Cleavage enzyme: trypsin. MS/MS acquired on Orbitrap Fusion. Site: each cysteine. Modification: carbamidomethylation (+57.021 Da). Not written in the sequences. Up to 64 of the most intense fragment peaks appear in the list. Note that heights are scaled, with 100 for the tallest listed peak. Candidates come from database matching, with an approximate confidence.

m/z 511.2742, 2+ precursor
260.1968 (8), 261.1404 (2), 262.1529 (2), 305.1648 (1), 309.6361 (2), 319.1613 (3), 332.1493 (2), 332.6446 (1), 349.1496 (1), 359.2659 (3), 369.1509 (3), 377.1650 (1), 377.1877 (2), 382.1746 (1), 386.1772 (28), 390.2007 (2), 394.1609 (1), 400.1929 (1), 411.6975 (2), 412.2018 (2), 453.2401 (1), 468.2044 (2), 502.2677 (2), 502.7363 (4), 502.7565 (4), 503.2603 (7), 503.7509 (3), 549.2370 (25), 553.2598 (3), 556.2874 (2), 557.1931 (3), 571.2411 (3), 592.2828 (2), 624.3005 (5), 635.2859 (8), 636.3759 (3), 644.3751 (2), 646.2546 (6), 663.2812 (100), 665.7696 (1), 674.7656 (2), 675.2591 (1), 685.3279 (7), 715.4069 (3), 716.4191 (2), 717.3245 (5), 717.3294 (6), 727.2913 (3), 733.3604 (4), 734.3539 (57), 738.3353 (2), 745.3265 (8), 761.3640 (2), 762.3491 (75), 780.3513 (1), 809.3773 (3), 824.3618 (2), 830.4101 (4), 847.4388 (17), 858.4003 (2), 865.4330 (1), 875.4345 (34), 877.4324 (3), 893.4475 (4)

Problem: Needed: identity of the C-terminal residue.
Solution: The residue is lysine (K).

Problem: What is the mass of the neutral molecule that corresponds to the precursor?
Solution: 1020.534 Da, found by subtracting 1.00728 from the m/z and multiplying the difference by 2.

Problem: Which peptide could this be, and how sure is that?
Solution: RNDYNVLK 99%

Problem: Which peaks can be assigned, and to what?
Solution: {"b5": 663.2812, "b6": 762.3491, "a6": 734.3539, "b7": 875.4345, "b3": 386.1772, "b4": 549.2370, "y7-18": 847.4388, "y2": 260.1968, "b6-17": 745.3265, "a5": 635.2859, "b5-17": 646.2546, "prec-17^2+": 502.7565, "y3": 359.2659, "b3-17": 369.1509, "y5": 636.3759, "prec-18^2+": 502.2677, "b5^2+": 332.1493, "b7-17": 858.4003, "y7": 865.4330}

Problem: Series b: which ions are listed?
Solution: b3, b4, b5, b6 and b7.

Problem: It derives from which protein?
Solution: Uncharacterized protein (UN65_01110, A0AAI8GA80, Flavobacterium columnare), residues 176 to 183 (not unique: other genes encoding it, 2).

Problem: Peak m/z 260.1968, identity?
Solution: The peak at m/z 260.1968 is y2: the last 2 residues (LK), charge 1+.